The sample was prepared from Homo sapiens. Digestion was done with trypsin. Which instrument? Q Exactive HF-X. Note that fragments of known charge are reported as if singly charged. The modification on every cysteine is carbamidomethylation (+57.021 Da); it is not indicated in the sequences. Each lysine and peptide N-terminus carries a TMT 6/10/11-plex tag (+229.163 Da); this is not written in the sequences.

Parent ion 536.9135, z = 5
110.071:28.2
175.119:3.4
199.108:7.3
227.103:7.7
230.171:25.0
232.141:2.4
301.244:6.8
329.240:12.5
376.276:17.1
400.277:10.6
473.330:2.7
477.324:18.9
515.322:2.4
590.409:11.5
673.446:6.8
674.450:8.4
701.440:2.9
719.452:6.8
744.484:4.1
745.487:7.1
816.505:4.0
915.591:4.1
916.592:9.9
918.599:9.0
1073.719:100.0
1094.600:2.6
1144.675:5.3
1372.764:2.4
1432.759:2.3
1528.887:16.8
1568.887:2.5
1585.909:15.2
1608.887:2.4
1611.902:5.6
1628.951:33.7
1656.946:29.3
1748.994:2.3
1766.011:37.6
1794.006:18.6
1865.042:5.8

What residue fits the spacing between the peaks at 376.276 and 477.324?
The gap equals 101.048 and corresponds to threonine (T), which has a residue mass of 101.048.

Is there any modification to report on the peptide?
No, there is none to report.

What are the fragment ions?
mz,ion
376.276,y1
477.324,y2
590.409,y3
719.452,y4
816.505,y5
515.322,b5 2+
1144.675,b6
1528.887,b9
1585.909,b10
1656.946,b11
1794.006,b12
1865.042,b13
701.440,y4-H2O
1568.887,b10-NH3
1628.951,a11
1766.011,a12
110.071,immonium H
230.171,whole tag

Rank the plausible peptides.
1) NSQKIDRLDGAHAPELTK, probability 0.99

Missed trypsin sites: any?
After K4 and R7; 2 in total.

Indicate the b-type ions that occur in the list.
b5, b6, b9, b10, b11, b12 and b13.

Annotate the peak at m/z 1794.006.
The m/z 1794.006 peak is b12, meaning the first 12 residues (NSQKIDRLDGAH), charge 1+.

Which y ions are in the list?
y1, y2, y3, y4 and y5.